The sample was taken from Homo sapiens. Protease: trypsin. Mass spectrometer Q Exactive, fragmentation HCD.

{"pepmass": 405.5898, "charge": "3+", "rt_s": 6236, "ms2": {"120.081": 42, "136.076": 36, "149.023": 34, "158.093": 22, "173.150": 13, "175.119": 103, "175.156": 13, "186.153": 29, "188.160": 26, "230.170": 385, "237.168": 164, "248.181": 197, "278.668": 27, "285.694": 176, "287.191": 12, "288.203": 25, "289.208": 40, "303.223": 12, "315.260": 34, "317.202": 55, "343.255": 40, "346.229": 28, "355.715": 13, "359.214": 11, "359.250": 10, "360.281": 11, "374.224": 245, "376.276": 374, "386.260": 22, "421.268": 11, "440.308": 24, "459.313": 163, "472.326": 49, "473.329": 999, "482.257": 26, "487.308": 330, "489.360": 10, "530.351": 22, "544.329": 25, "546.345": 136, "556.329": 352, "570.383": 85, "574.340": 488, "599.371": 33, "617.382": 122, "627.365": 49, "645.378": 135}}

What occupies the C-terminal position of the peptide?
Lysine, i.e. K.

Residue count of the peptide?
It contains 8 residues.

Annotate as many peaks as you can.
376.28 y1+ +K[TMT6plex]; 473.33 y2+ +P; 237.17 y2++; 570.38 y3+ +P; 285.69 y3++; 421.27 y6++ +LSA; 317.20 b1+ +[TMT6plex]-S; 374.22 b2+ +G; 487.31 b3+ +L; 574.34 b4+ +S; 645.38 b5+ +A; 359.25 y1-NH3+; 556.33 b4-H2O+; 627.37 b5-H2O+; 289.21 a1+; 346.23 a2+; 459.31 a3+; 546.35 a4+; 617.38 a5+; 230.17 intact tag

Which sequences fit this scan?
[TMT6plex]-SGLSAPPK[TMT6plex] (confidence 0.99)

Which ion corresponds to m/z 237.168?
m/z 237.168 is assigned as y2++, that is, the last 2 residues (PK), charge 2+.

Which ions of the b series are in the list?
b1, b2, b3, b4 and b5.

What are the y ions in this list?
y1, y2, y3 and y6.